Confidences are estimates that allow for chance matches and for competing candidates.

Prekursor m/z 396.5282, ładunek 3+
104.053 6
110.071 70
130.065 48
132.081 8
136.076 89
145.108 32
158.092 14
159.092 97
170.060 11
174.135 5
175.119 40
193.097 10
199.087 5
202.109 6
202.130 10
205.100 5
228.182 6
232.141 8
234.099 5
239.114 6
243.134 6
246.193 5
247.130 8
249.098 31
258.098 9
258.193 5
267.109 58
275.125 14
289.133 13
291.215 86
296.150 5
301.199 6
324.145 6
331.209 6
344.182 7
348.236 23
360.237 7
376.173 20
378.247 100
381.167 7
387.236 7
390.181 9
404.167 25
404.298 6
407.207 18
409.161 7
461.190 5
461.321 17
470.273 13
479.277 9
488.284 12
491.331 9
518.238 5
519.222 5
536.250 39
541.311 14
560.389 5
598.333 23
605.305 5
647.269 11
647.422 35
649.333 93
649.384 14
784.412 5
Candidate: [Acetyl]-SHHWGYSK[iTRAQ4plex]
How sure: 99%
Molecular formula: C52[13C]3H74N15[15N]O14
Calculated mass: 1186.5641 Da
Precursor mass error: -1.2 ppm
Cleavages seen: 6 of 7
Neutral mass: 1186.563 Da
Fragment annotation: 110.071 [immonium H] | 136.076 [immonium Y] | 145.108 [tag ion] | 159.092 [immonium W] | 239.114 [a2] | 247.130 [internal HH-28] | 249.098 [b2-18] | 267.109 [b2] | 275.125 [internal HH] | 291.215 [y1] | 296.150 [internal HW-28] | 324.145 [internal HW] | 360.237 [y2-18] | 376.173 [a3] | 378.247 [y2] | 381.167 [internal HWG] | 404.167 [b3] | 541.311 [y3] | 598.333 [y4] | 647.269 [b5] | 784.412 [y5]

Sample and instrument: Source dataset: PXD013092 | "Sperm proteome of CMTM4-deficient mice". Taxonomy: Mus musculus. The sample: material: sperm; itraq mix: Cmtm4 knockout and wild type. Digestion was done with trypsin. Instrument | Q Exactive.